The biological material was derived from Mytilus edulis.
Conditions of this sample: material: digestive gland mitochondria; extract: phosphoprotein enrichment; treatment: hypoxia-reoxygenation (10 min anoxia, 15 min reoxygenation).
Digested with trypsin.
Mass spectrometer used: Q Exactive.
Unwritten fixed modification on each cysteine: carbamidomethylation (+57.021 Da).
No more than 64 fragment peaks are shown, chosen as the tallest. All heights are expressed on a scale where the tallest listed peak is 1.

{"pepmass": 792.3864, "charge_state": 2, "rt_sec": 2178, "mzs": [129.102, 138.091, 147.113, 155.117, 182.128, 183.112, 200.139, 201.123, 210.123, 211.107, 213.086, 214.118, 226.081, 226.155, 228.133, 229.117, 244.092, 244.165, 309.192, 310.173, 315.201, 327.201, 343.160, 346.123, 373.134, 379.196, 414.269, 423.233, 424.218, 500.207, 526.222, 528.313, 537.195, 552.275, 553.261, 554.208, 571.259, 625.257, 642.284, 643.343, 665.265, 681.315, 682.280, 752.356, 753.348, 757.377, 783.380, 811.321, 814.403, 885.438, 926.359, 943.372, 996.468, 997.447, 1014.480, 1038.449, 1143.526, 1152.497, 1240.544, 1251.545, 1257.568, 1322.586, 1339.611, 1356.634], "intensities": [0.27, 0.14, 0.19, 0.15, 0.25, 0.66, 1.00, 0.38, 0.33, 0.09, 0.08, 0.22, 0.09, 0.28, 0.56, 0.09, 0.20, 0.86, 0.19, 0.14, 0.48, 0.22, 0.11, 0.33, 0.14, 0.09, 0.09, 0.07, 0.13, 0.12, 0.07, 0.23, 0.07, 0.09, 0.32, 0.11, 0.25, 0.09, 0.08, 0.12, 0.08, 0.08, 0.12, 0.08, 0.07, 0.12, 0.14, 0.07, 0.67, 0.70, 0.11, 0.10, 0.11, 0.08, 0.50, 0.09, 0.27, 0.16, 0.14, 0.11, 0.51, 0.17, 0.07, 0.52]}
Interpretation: QVVNEEAGNDNVAPK (confidence 0.99)
Modified residues: none
Chemical formula: C65H106N20O26
Monoisotopic mass: 1582.7587 Da
Precursor mass error: -0.3 ppm
Neutral mass: 1582.758 Da
Fragment annotation: {"y1-H2O": 129.102, "y1": 147.113, "a2": 200.139, "b2-H2O": 210.123, "b2-NH3": 211.107, "int VN": 214.118, "int NE-H2O": 226.081, "y2-H2O": 226.155, "b2": 228.133, "int NE": 244.092, "y2": 244.165, "b3-H2O": 309.192, "b3-NH3": 310.173, "y3": 315.201, "b3": 327.201, "int VNE": 343.160, "int NEE": 373.134, "y7²⁺": 379.196, "y4": 414.269, "b4-H2O": 423.233, "b4-NH3": 424.218, "y5": 528.313, "b5-H2O": 552.275, "b5-NH3": 553.261, "y6": 643.343, "b6-H2O": 681.315, "b7-H2O": 752.356, "y7": 757.377, "p-H2O²⁺": 783.380, "y8": 814.403, "y9": 885.438, "y10-H2O": 996.468, "y10-NH3": 997.447, "y10": 1014.480, "b10-H2O": 1038.449, "y11": 1143.526, "b11-H2O": 1152.497, "y12-NH3": 1240.544, "b12-H2O": 1251.545, "y12": 1257.568, "b13-H2O": 1322.586, "y13-NH3": 1339.611, "y13": 1356.634}